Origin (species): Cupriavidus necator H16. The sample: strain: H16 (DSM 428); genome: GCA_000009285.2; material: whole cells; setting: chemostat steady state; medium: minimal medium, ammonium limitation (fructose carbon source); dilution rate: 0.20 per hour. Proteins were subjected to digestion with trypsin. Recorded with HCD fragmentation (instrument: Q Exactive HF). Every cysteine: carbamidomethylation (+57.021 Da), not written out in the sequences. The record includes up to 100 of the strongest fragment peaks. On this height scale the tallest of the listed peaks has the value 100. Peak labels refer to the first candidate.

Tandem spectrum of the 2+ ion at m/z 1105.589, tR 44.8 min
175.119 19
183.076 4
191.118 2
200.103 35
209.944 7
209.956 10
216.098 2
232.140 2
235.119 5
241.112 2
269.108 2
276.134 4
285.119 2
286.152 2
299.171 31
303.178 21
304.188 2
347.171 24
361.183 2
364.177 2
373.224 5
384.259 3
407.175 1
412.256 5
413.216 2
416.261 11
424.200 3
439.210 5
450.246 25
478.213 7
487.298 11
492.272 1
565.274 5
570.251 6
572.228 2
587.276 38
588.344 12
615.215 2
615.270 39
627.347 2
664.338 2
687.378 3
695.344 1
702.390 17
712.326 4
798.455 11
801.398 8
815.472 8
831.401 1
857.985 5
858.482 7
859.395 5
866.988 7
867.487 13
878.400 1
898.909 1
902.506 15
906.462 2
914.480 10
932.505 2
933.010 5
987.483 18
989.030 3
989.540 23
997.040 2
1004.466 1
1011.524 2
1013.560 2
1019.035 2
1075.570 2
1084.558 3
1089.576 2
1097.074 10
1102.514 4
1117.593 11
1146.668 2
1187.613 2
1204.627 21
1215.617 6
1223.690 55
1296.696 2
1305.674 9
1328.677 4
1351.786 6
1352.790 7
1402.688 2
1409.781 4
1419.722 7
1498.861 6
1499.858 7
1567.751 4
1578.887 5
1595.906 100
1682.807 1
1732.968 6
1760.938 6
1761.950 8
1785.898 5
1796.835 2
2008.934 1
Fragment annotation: 1595.906 y13, 1223.690 y10, 615.270 b5, 587.276 a5, 450.246 y3, 347.171 b3, 303.178 y2, 175.119 y1, 987.483 b8, 867.487 y14++ 13C, 798.455 y13++, 914.480 y7, 1097.074 parent-NH3++, 801.398 y6, 1761.950 b15 13C, 478.213 b4, 866.988 y14++, 1352.790 y11 13C, 858.482 y14-NH3++, 1499.858 y12 13C, 1760.938 b15, 1732.968 y14, 1498.861 y12, 1351.786 y11, 857.985 y14-H2O++, 373.224 int. PFK, 235.119 int. HP, 565.274 y4, 933.010 y15++ 13C, 1578.887 y13-NH3, 859.395 b7, 276.134 int. FQ, 1409.781 b12, 712.326 b6, 286.152 y2-NH3, 932.505 y15++, 191.118 a2, 1296.696 b11, 241.112 int. MH-CO, 1013.560 y8, 664.338 y5, 269.108 int. MH, 407.175 int. FQM, 831.401 a7
Rank 1: AFQMHPFKPLVLHVDFQR 0.95
Formula: C105H156N28O23S
Explained intensity: 61%
Backbone bonds with an ion: 14 of 17
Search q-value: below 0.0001
From protein: Large ribosomal subunit protein bL25 (rplY, Q0KEP9)
Order not fixed by the main ion series: A1-Q3, P9-L10